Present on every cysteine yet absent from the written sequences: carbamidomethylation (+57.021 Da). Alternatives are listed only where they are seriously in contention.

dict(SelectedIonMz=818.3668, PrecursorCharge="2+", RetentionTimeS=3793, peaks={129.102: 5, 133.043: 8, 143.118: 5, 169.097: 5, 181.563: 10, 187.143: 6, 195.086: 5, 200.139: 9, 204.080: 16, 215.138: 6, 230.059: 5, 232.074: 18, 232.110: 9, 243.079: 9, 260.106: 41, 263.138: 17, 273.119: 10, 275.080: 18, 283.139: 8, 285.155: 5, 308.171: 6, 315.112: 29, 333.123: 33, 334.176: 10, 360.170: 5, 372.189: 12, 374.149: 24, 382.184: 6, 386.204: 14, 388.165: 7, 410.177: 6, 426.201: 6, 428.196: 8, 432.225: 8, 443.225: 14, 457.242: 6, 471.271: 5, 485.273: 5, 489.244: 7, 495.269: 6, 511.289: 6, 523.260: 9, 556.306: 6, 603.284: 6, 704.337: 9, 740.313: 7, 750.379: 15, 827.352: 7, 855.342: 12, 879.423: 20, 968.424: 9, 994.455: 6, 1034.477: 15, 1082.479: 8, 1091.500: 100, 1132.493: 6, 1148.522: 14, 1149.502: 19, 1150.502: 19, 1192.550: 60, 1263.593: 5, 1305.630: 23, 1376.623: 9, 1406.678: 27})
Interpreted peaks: 432.225 (y3+ +HIY), 489.244 (y4+ +G), 603.284 (y5+ +N), 704.337 (y6+ +T), 1034.477 (y9+ +GCL), 1149.502 (y10+ +D), 1376.623 (y12+ +NI), 260.106 (b2+ +VC), 374.149 (b3+ +N), 232.110 (a2+), 133.043 (Imm-C(cam)), 1150.502 (y10+ 13C)
What it could be:
1. VCNIDGCLTNGHIY	99%
Modifications: only the fixed ones
Molecular formula: C68H106N20O23S2
Theoretical neutral mass: 1634.7181 Da
Precursor error: +0.6 ppm
Cleavages seen: 8 of 13
Protein match: N-acylneuraminate cytidylyltransferase (CMAS, Q8NFW8)
Organism: Homo sapiens
Observed mass: 1634.719 Da
Residues the ladder does not order: V1-C2, G6-L8, H12-Y14

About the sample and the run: Material from Homo sapiens was analysed. Proteolysis was carried out with chymotrypsin. Data were collected with HCD fragmentation on Orbitrap Eclipse.